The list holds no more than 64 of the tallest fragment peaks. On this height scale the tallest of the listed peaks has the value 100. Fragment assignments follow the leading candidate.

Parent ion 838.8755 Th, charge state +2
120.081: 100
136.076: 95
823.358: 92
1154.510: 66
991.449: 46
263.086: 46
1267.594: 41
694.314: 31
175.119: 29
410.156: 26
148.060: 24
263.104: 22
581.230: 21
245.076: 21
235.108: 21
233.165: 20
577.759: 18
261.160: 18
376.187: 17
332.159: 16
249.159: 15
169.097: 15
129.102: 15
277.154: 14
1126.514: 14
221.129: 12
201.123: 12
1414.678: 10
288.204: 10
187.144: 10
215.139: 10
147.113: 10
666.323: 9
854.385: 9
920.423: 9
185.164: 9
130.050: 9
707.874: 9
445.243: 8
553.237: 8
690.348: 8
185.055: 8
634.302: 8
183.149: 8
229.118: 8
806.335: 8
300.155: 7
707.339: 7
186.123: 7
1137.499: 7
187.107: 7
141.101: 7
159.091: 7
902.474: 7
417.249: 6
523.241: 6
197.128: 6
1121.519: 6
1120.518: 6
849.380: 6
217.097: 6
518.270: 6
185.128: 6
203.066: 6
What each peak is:
m/z 148.060: y1 +E
m/z 263.086: y2 +D
m/z 410.156: y3 +F
m/z 523.241: y4 +L
m/z 854.385: y7 +PAY
m/z 581.230: b5
m/z 694.314: b6 +L
m/z 823.358: b7 +E
m/z 991.449: b9 +PA
m/z 1154.510: b10 +Y
m/z 577.759: b10++
m/z 1267.594: b11 +L
m/z 634.302: b11++
m/z 1414.678: b12 +F
m/z 130.050: y1-H2O
m/z 245.076: y2-H2O
m/z 806.335: b7-NH3
m/z 553.237: a5
m/z 666.323: a6
m/z 1126.514: a10
m/z 141.101: PA-CO internal
m/z 169.097: PA internal
m/z 233.165: LF-CO internal
m/z 235.108: AY internal
m/z 249.159: YL-CO internal
m/z 261.160: LF internal
m/z 263.104: FD internal
m/z 277.154: YL internal
m/z 332.159: PAY internal
m/z 376.187: LFD internal
m/z 445.243: PAYL internal
m/z 707.339: PAYLFD internal
m/z 120.081: imm(F)
m/z 136.076: imm(Y)
Leading candidate: NDVDHLEPAYLFDE
Conf.: 0.99
Runners-up: none
PTMs: none | Calculated mass: 1675.7366 Da | Matched intensity: 77% | Backbone bonds with an ion: 8 of 13 | Precursor neutral mass: 1675.736 Da | Cleavage: one end was not made by the enzyme

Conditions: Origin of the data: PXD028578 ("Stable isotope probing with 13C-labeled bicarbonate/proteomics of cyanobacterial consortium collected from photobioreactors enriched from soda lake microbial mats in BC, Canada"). The sample: organism: cyanobacterial consortium (Candidatus Phormidium alkaliphilum with heterotrophic bacteria); material: cell pellet; treatment: 13C-bicarbonate (2% 13C); setting: stirred photobioreactor, 16:8 h light:dark. Enzyme: trypsin. The measurements used Q Exactive as the mass spectrometer and HCD for fragmentation.